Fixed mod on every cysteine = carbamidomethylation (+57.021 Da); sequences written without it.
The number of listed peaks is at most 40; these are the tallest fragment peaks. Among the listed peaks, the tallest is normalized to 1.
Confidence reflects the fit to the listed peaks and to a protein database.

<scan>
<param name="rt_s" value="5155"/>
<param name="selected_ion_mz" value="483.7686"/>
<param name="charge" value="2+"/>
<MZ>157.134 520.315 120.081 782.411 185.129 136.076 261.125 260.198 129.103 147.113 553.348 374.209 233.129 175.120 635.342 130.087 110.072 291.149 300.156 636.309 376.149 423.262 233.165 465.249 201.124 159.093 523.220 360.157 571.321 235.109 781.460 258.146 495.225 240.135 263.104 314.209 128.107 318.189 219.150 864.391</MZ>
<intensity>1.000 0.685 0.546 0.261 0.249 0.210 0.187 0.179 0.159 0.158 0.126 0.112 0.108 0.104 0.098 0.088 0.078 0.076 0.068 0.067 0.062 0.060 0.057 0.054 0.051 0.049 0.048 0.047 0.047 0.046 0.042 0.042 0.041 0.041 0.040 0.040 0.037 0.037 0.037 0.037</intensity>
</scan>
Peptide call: ALFDPYLK - very strong, 99%
Explained intensity: 79%; Bond coverage: 6 of 7; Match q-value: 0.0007; Protein match: AP-3 complex subunit beta (A0A8R2R759); Position in protein: 359-366; Taxon: Bombyx mori; Observed mass: 965.523 Da; Order not fixed by the main ion series: A1-L2
Peak labels:
y1 +K 147.113
y2 +L 260.198
y3 +Y 423.262
y4 +P 520.315
y5 +D 635.342
y6 +F 782.411
b2 +AL 185.129
y1-H2O 129.103
y1-NH3 130.087
a2 157.134
internal PY-CO 233.129
internal FD-CO 235.109
internal PY 261.125
internal FD 263.104
internal FDP 360.157
internal PYL 374.209
internal DPY 376.149
internal FDPY 523.220
immonium F 120.081
immonium Y 136.076

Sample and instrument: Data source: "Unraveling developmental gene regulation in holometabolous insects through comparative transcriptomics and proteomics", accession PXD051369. The sample comes from Bombyx mori. Experimental condition: material: whole animal; time: pupa, day 3 post-pupation; stage: pupa. Digest: trypsin. MS2 spectra: HCD, acquired on Orbitrap Exploris 480.